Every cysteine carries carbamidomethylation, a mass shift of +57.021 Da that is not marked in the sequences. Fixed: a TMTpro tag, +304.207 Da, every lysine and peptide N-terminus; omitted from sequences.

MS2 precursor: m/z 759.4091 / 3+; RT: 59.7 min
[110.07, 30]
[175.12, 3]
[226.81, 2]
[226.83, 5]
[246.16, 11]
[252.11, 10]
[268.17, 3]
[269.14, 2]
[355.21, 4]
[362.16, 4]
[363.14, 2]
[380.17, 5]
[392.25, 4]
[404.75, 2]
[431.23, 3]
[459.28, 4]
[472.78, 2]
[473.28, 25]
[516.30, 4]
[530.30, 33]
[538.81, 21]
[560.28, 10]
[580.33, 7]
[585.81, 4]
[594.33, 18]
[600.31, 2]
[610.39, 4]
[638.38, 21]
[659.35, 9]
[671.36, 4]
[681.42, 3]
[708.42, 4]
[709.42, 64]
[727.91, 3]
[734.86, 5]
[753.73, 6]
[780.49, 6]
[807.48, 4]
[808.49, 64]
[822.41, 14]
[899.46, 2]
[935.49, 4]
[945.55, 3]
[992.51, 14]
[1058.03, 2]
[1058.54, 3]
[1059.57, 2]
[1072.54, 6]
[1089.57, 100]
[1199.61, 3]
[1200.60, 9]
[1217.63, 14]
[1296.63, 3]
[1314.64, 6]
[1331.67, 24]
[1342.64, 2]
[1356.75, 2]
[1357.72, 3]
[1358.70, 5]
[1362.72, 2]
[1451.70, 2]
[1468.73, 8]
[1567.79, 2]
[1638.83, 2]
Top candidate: SFVAVHNQPGLYVGQQ[Deamidated]AR (0.55); alternatively SFVAVHNQPGLYVGQ[Deamidated]QAR (0.40)
Same sequence; the site is what is uncertain.
Observed mass: 2275.205 Da
Peak labels (best match):
y1 175.12
y2 246.16
y5 560.28
y6 659.35
y7 822.41
y8 935.49
y9 992.51
y10 1089.57
y11 1217.63
y12 1331.67
y13 1468.73
y13 2+ 734.86
y14 1567.79
y15 1638.83
b1 392.25
b3 638.38
b4 709.42
b5 808.49
b6 945.55
b6 2+ 473.28
b7 2+ 530.30
b8 2+ 594.33
b10 2+ 671.36
b11 2+ 727.91
y10-NH3 1072.54
y11-NH3 1200.60
y12-NH3 1314.64
y13-NH3 1451.70
b8-NH3 2+ 585.81
a3 610.39
a4 681.42
a5 780.49
precursor-NH3 3+ 753.73
int(HN) 252.11
int(PGL) 268.17
int(HNQ) 380.17
int(PGLY) 431.23
immonium H 110.07

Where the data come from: The digestion used trypsin. Instrument used: Orbitrap Fusion Lumos.